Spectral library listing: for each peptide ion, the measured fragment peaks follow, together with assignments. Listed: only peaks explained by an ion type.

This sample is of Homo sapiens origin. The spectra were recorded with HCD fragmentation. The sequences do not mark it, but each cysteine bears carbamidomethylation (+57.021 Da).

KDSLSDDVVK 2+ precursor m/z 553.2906
129.102 100 y1-H2O
130.086 31 y1-NH3
147.113 57 y1
226.118 10 b2-H2O
227.102 10 b2-NH3
228.170 5 y2-H2O
244.129 21 b2
246.183 32 y2
318.094 7 internal-SDD
345.251 8 y3
417.160 6 internal-SDDV
444.246 6 b4
460.275 8 y4
544.287 11 p-H2O++
544.781 38 p-NH3++
646.306 7 b6
662.335 40 y6
744.303 7 b7-NH3
761.327 45 b7
775.419 8 y7
842.391 7 b8-H2O
860.404 37 b8
862.449 48 y8
959.469 20 b9
977.479 86 y9
Estimated confidence: 99%

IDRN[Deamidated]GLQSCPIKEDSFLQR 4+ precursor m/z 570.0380
175.119 37 y1
183.149 69 internal-PI-CO
201.123 12 a2
211.144 13 internal-PI
217.082 15 internal-ED-CO
245.077 33 internal-ED
303.176 33 y2
416.262 51 y3
434.218 27 b8-H2O++
500.247 39 b4
503.255 11 y8-NH3++
511.768 47 y8++
529.272 27 a5
557.268 95 b5
563.331 23 y4
616.836 97 y10++
642.353 48 a6
650.364 62 y5
670.350 100 b6
696.851 29 y11++
740.368 40 y12++
740.868 42 y12++ 13C
765.388 49 y6
795.890 25 y13-NH3++
798.409 40 b7
867.432 13 b8-H2O
885.447 32 b8
894.430 94 y7
1005.509 12 y8-NH3
1022.522 95 y8
1135.616 15 y9
1232.660 32 y10
1233.656 36 y10 13C
Estimated confidence: 99%

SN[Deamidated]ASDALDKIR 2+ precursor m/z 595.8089
141.066 11 internal-AS-H2O
159.076 26 internal-AS
175.119 49 y1
185.055 7 b2-H2O
187.071 13 internal-N[Deamidated]A
201.123 17 internal-LD-CO
203.066 89 b2
229.118 9 internal-LD
246.108 31 a3
256.092 20 b3-H2O
257.074 9 b3-NH3
274.103 59 b3
288.202 14 y2
343.124 11 b4-H2O
358.225 13 y6++
415.739 11 y7++
416.297 53 y3
458.151 10 b5-H2O
459.256 43 y8++
476.161 9 b5
485.770 10 y9-H2O++
494.774 72 y9++
529.192 6 b6-H2O
531.324 39 y4
543.281 9 y10-H2O++
552.290 40 y10++
586.798 23 p-H2O++
644.408 42 y5
715.445 60 y6
830.473 48 y7
917.503 100 y8
988.540 20 y9
Estimated confidence: 90%

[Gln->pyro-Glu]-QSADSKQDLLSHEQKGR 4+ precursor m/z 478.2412
101.071 26 imm(Q)
102.056 11 imm(E)
110.072 67 imm(H)
171.076 8 a2
175.119 23 y1
199.071 8 b2
232.140 14 y2
377.701 100 y6++
421.217 90 y7++
459.219 9 internal-DSKQ
467.227 9 internal-LSHE
468.753 9 y8-H2O++
488.292 28 y4
509.274 27 y13+++
534.303 9 y9++
534.804 10 y9++ 13C
547.619 29 y14+++
591.811 33 y10++
617.335 77 y5
647.327 26 y11-NH3++
655.843 11 y11++
754.392 25 y6
841.426 14 y7
843.347 34 b8
Estimated confidence: 99%

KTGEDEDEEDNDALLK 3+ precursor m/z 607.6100
129.103 71 y1-H2O
130.087 26 y1-NH3
131.082 10 internal-TG-CO
147.114 55 y1
159.078 13 internal-TG
217.083 7 internal-ED-CO
227.068 8 internal-ED-H2O
230.079 7 internal-DN
230.152 6 b2
245.078 26 internal-ED
260.199 42 y2
373.282 26 y3
416.218 9 b4
444.321 28 y4
531.248 41 b5
559.350 24 y5
642.283 11 b6-H2O
660.290 47 b6
673.397 40 y6
757.304 11 b7-H2O
775.318 82 b7
788.422 100 y7
904.363 43 b8
917.464 49 y8
1046.503 11 y9
Estimated confidence: 99%